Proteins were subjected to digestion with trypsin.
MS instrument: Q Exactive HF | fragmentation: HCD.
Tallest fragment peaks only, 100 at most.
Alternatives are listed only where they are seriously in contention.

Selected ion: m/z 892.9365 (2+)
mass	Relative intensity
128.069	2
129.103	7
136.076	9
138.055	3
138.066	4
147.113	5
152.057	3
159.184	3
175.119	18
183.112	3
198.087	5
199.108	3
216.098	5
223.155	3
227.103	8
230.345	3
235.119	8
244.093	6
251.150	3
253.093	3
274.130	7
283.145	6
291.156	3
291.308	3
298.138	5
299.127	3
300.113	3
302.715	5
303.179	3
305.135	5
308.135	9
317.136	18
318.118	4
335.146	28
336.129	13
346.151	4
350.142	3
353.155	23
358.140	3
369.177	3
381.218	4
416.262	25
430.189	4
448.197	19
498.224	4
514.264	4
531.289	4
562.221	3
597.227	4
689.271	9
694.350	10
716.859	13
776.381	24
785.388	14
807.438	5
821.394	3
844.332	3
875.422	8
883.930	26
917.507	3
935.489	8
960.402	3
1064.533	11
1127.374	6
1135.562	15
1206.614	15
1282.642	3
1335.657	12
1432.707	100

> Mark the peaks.
175.119: y1+; 303.179: y2+; 416.262: y3+; 531.289: y4+; 694.350: y5+; 807.438: y6+; 935.489: y7+; 1064.533: y8+; 1206.614: y10+; 1335.657: y11+; 1432.707: y12+; 716.859: y12++; 785.388: y13++; 216.098: b2+; 353.155: b3+; 514.264: y4-NH3+; 776.381: y13-H2O++; 198.087: b2-H2O+; 335.146: b3-H2O+; 336.129: b3-NH3+; 562.221: b5-NH3+; 883.930: precursor-H2O++; 199.108: internal PE-CO; 227.103: internal PE; 235.119: internal HP; 298.138: internal PEA; 369.177: internal PEAA; 498.224: internal PEAAE; 136.076: imm Y

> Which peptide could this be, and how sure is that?
1) QSHPEAAEQIYDLQR (0.99)